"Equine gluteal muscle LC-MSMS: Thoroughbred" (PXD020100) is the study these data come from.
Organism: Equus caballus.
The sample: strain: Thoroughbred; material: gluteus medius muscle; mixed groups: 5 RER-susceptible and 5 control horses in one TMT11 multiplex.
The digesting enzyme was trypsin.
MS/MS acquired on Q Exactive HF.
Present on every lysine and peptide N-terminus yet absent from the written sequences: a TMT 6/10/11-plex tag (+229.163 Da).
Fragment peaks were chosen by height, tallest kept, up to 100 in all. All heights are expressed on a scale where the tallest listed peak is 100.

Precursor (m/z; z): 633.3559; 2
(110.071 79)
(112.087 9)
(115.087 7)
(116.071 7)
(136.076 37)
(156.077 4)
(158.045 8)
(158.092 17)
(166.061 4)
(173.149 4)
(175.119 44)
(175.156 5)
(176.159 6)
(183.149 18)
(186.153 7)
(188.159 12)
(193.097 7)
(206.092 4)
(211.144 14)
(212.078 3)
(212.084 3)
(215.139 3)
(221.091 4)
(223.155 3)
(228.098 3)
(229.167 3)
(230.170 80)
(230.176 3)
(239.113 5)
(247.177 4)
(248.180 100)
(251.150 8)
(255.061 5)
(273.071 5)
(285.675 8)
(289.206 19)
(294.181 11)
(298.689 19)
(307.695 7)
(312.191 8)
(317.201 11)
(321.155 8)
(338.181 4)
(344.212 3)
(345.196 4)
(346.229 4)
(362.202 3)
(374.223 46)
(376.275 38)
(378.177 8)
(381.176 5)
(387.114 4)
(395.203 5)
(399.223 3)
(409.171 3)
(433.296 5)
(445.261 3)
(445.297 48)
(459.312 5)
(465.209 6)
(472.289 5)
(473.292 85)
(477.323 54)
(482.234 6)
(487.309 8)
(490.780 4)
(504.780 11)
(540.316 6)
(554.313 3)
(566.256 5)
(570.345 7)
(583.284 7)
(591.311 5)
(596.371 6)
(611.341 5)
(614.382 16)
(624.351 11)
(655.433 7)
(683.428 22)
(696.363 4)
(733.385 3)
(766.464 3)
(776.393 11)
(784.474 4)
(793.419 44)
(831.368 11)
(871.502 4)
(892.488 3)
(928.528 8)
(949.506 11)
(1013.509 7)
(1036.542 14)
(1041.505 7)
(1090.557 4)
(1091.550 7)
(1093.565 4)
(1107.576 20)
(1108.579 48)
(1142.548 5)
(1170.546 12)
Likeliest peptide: SGVPLTSGYR (0.99)
Formula: C53[13C]4H93N14[15N]O17
Calculated monoisotopic mass: 1264.6978 Da
Error: -0.5 ppm
Explained intensity: 47%
Backbone bonds with an ion: 9 of 9
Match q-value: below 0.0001
Species: Equus caballus
Marked peaks:
| m/z | ion |
|---|---|
| 473.292 | b(3) |
| 230.170 | intact tag |
| 445.297 | a(3) |
| 374.223 | b(2) |
| 175.119 | y(1) |
| 793.419 | y(7) |
| 136.076 | imm(Y) |
| 683.428 | b(5) |
| 289.206 | a(1) |
| 158.092 | y(1)-NH3 |
| 624.351 | precursor-H2O++ |
| 776.393 | y(7)-NH3 |
| 949.506 | y(9) |
| 317.201 | b(1) |
| 294.181 | int. PLT-H2O |
| 112.087 | imm(R-NH3) |
| 312.191 | int. PLT |
| 321.155 | y(2)-NH3 |
| 928.528 | b(8) |
| 378.177 | y(3)-NH3 |
| 583.284 | y(5) |
| 570.345 | b(4) |
| 655.433 | a(5) |
| 482.234 | y(4) |
| 465.209 | y(4)-NH3 |
| 395.203 | y(3) |
| 566.256 | y(5)-NH3 |
| 784.474 | b(6) |
| 346.229 | a(2) |
| 338.181 | y(2) |
| 696.363 | y(6) |
| 871.502 | b(7) |
| 409.171 | int. TSGY |
| 892.488 | y(8) |
| 399.223 | int. PLTS |
| 766.464 | b(6)-H2O |